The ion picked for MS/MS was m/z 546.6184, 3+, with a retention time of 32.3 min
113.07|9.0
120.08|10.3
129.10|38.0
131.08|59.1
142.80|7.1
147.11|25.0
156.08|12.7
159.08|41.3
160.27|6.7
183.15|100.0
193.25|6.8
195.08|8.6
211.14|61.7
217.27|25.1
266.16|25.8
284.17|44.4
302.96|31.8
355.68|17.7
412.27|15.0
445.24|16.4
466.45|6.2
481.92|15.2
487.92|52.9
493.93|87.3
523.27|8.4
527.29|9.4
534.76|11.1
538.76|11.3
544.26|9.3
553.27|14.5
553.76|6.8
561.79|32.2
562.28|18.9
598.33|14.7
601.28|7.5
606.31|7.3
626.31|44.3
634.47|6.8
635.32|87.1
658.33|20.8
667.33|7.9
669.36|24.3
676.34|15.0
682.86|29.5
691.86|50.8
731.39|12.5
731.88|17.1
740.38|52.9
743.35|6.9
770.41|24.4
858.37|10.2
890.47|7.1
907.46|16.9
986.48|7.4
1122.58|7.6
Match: ASPLFSQHTAADKHK
Confidence in the match: 0.99
Modified residues: none
Elemental formula: C72H112N22O22
Calculated mass: 1636.8322 Da
Precursor error: +0.7 ppm
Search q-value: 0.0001
Protein match: Pre-rRNA-processing protein TSR1 homolog (TSR1, Q2NL82)
Organism: Homo sapiens
Observed mass: 1636.833 Da
Peaks accounted for:
* 120.08 = F immonium
* 129.10 = y1-H2O
* 131.08 = a2
* 147.11 = y1
* 159.08 = b2
* 183.15 = internal PL-CO
* 211.14 = internal PL
* 266.16 = y2-H2O
* 284.17 = y2
* 412.27 = y3
* 445.24 = y8-H2O++
* 493.93 = y13+++
* 527.29 = y4
* 553.27 = y10-NH3++
* 561.79 = y10++
* 598.33 = y5
* 626.31 = y11-H2O++
* 635.32 = y11++
* 669.36 = y6
* 682.86 = y12-H2O++
* 691.86 = y12++
* 731.39 = b7
* 731.88 = y13-NH3++
* 740.38 = y13++
* 770.41 = y7
* 907.46 = y8
* 1122.58 = y10

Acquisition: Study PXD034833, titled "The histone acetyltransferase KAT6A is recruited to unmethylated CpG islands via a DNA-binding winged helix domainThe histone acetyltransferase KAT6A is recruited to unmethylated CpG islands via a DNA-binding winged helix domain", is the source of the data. The biological source of the sample is Homo sapiens. Sample conditions: strain: HEK293; material: cells; extract: FLAG immunoprecipitation. Digested with trypsin. Fragmentation was carried out by HCD, with Q Exactive HF as the instrument.